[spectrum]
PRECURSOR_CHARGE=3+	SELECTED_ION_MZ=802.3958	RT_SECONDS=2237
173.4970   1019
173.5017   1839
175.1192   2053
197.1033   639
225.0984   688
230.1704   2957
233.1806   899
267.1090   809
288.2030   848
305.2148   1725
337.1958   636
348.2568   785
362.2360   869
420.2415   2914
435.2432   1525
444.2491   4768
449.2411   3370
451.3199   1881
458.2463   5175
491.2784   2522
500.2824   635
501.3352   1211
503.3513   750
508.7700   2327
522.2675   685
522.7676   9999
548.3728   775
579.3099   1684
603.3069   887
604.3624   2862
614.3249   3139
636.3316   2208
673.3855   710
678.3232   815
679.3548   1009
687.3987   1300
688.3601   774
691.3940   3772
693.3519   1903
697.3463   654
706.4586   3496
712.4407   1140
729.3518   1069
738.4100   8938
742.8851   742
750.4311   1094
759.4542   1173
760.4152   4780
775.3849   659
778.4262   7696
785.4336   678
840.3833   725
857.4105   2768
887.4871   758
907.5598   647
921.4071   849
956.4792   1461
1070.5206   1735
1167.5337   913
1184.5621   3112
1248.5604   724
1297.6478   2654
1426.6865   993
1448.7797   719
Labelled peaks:
175.12  y1
197.10  internal-SH-CO
225.10  internal-SH
267.11  internal-HE
288.20  y2
305.21  intact tag
362.24  b1
435.24  y3
449.24  b6-H2O^2
458.25  b6^2
491.28  b2
500.28  y4-CH4SO
522.77  b7^2
579.31  b8^2
604.36  b3
614.32  y5-CH4SO
636.33  b9^2
673.39  b4-H2O
678.32  y5
691.39  b4
693.35  b10^2
729.35  y6-CH4SO
742.89  b11^2
750.43  a5
760.42  b5-H2O
778.43  b5
857.41  y7-CH4SO
921.41  y7
956.48  y8-CH4SO
1070.52  y9-CH4SO
1184.56  y10-CH4SO
1248.56  y10
1297.65  y11-CH4SO
1426.69  y12-CH4SO
Sequence: [TMTpro]-GEISSHELNNVQDNEM[Oxidation]LR, probability 0.99
PTMs: a TMTpro tag on the N-terminus and oxidation on M16
Elemental formula: C92[13C]7H162N28[15N]2O37S
Error: +1.8 ppm
Matched intensity: 62%
Cleavages seen: 15 of 17
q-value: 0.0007
Residues the ladder does not order: Q12-D13, N14-E15

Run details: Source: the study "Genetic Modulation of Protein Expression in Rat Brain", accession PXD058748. The sample under study is from Rattus norvegicus. The sample: material: whole brain. Protein cleavage by trypsin. Instrument: Orbitrap Fusion, HCD.